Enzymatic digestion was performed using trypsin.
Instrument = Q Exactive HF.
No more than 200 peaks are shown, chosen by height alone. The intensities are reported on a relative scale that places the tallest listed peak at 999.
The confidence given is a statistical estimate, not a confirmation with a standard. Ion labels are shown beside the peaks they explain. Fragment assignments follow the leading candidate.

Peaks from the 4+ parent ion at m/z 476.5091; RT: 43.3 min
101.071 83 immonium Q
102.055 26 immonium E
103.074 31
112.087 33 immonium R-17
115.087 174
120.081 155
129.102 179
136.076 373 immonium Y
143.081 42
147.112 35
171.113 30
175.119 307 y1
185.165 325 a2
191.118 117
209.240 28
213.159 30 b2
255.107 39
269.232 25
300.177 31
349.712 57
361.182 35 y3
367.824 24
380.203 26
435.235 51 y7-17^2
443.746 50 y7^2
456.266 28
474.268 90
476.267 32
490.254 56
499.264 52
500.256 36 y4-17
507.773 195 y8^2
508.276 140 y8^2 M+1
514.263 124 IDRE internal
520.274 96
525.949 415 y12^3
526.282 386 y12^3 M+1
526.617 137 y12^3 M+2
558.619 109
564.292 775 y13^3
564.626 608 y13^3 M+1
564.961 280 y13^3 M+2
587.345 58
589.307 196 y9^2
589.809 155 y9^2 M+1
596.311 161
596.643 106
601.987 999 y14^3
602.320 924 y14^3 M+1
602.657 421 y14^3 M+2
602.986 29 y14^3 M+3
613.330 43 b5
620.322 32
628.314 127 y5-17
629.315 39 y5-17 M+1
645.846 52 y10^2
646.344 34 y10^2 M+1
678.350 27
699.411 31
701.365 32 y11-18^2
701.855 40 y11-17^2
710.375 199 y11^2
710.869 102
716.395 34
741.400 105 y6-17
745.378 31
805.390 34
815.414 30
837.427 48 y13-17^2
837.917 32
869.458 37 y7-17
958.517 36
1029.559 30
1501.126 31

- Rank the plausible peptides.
  VIDRELYQQLQRGER
ID confidence: very high